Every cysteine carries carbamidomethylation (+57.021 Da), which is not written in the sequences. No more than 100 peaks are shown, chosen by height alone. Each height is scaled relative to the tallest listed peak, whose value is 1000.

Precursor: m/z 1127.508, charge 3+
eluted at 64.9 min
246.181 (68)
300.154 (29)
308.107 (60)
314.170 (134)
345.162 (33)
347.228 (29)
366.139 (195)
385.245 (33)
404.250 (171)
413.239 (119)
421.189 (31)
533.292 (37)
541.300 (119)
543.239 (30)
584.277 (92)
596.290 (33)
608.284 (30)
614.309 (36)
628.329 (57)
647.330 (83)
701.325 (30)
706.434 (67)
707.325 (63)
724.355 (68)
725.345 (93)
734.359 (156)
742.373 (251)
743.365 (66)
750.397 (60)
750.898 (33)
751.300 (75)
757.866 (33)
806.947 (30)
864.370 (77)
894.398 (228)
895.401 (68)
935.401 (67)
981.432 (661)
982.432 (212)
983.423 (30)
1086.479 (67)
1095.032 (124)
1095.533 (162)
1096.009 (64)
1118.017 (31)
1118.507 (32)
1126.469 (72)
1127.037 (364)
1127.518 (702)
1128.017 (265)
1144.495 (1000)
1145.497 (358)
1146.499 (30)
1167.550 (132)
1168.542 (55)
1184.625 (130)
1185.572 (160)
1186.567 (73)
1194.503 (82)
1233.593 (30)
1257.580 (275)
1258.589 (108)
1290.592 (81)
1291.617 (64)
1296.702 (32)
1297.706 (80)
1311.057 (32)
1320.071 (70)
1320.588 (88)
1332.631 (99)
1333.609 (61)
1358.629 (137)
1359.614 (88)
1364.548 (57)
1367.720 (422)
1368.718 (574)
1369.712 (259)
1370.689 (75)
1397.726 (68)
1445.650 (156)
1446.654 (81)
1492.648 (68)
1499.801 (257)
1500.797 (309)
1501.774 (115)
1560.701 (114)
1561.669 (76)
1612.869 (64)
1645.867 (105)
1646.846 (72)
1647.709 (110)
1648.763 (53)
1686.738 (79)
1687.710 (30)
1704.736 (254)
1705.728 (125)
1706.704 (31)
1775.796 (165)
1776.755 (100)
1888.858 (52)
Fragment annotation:
246.181: y2
300.154: int(AEV)
308.107: int(FC)
314.170: b3
347.228: y3
385.245: a4
404.250: y4
413.239: b4
421.189: int(FCL)
533.292: y5
541.300: b5
628.329: b6
647.330: y6
724.355: b7-H2O
725.345: b7-NH3
734.359: y7
742.373: b7
894.398: y8
895.401: y8 isotope
981.432: y9
982.432: y9 isotope
1086.479: b10
1144.495: y10
1145.497: y10 isotope
1146.499: y10 2nd isotope
1167.550: b11-H2O
1185.572: b11
1186.567: b11 isotope
1257.580: y11
1258.589: y11 isotope
1311.057: y24-H2O++
1320.071: y24++
1332.631: b12
1358.629: y12
1445.650: y13
1446.654: y13 isotope
1492.648: b13
1560.701: y14
1647.709: y15
1686.738: y16-H2O
1687.710: y16-NH3
1704.736: y16
1705.728: y16 isotope
1775.796: y17
1888.858: y18
Possible peptides:
  LAEVQSNPCSVFCLAGSDSTIYSCSNEGTVK	0.99
Modifications: only the fixed ones | Molecular formula: C140H222N38O53S3 | Calculated monoisotopic mass: 3379.5007 Da | Explained intensity: 51% | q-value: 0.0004 | Species: Psylliodes chrysocephalus

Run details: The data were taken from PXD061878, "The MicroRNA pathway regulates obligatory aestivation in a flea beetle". The sample is from Psylliodes chrysocephalus. Digestion was done with trypsin. Peptides were fragmented with HCD and the spectra were recorded on Q Exactive.